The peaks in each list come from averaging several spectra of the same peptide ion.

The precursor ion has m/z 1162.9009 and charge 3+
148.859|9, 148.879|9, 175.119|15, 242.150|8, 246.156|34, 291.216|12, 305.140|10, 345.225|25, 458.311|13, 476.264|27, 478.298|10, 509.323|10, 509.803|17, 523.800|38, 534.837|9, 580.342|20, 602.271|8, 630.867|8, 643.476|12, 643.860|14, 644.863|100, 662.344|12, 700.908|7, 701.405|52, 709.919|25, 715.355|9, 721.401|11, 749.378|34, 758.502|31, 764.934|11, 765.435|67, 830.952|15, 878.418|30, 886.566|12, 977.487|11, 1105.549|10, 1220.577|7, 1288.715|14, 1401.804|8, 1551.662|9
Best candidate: (itraq4)-K(itraq4)ILDQC(cam)LELQMFQGNC(cam)DQVESWMVAR
Confidence: 99%
Elemental formula: C144[13C]6H240N40[15N]2O45S4 | Calculated monoisotopic mass: 3485.6808 Da | Share of listed intensity explained: 75% | Backbone bonds with an ion: 20 of 25
Annotation: 175.119 is y1 +R | 246.156 is y2 +A | 345.225 is y3 +V | 476.264 is y4 +M | 662.344 is y5 +W | 749.378 is y6 +S | 878.418 is y7 +E | 977.487 is y8 +V | 1105.549 is y9 +Q | 1220.577 is y10 +D | 1551.662 is y13 +GNC(cam) | 643.476 is b3 +(itraq4)-K(itraq4)IL | 758.502 is b4 +D | 886.566 is b5 +Q | 523.800 is b6^2 +C(cam) | 580.342 is b7^2 +L | 1288.715 is b8 +E | 644.863 is b8^2 | 1401.804 is b9 +L | 701.405 is b9^2 | 765.435 is b10^2 +Q | 830.952 is b11^2 +M | 242.150 is internal LQ

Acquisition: The biological source of the sample is Plasmodium falciparum. Precursor fragmentation: HCD.